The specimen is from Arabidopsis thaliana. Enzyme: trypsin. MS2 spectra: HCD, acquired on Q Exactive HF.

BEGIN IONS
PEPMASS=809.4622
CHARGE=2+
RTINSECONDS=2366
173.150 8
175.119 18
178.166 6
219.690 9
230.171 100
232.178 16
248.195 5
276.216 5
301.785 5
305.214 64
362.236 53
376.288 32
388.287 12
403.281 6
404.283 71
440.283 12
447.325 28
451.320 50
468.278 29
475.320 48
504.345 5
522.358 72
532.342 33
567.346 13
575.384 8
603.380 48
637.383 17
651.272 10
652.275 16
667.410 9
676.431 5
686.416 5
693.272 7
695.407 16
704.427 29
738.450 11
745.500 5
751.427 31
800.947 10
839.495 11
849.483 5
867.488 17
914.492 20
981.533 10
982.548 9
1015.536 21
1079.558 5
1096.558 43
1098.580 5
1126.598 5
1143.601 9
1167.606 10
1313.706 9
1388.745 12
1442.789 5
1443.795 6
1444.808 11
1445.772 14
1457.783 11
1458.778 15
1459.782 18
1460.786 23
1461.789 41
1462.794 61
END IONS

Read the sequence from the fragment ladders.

The precursor ion at m/z 809.4622 carries charge 2+, so its neutral mass is 1616.910 Da.

y fragments, read from the C-terminus, starting with one water and one proton (19.018):
y1 451.320: +432.302 = K(+304.21)
y2 522.358: +71.038 = A
y3 637.383: +115.025 = D
y4 751.427: +114.044 = N
y5 914.492: +163.065 = Y
y6 1015.536: +101.044 = T
y7 1143.601: +128.065 = Q
Last y ion to MH+: 474.32 = a mass that would fit A + V, or G + L/I, after taking off the terminal +304.21

The b ladder begins at 1.007 (a proton) and is read from the N-terminus:
b1 362.236: +361.229 = G with the terminal +304.21
b2 475.320: +113.084 = L/I
b3 603.380: +128.060 = Q
b4 704.427: +101.047 = T
b5 867.488: +163.061 = Y
b6 981.533: +114.045 = N
b7 1096.558: +115.025 = D
b8 1167.606: +71.048 = A
Last b -> MH+ - H2O (whole peptide): 432.30 = K(+304.21)

Matched to [+304.2071]-GIQTYNDAK[+304.2071], 1616.902 Da calc. The mass differences alone cannot distinguish L from I.

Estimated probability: 99%
Identified fragments: {"305.214": "whole tag", "362.236": "b1", "447.325": "a2", "451.320": "y1", "475.320": "b2", "504.345": "y2-H2O", "522.358": "y2", "575.384": "a3", "603.380": "b3", "637.383": "y3", "676.431": "a4", "686.416": "b4-H2O", "704.427": "b4", "751.427": "y4", "800.947": "precursor-NH3^2", "839.495": "a5", "849.483": "b5-H2O", "867.488": "b5", "914.492": "y5", "981.533": "b6", "1015.536": "y6", "1096.558": "b7", "1143.601": "y7", "1167.606": "b8"}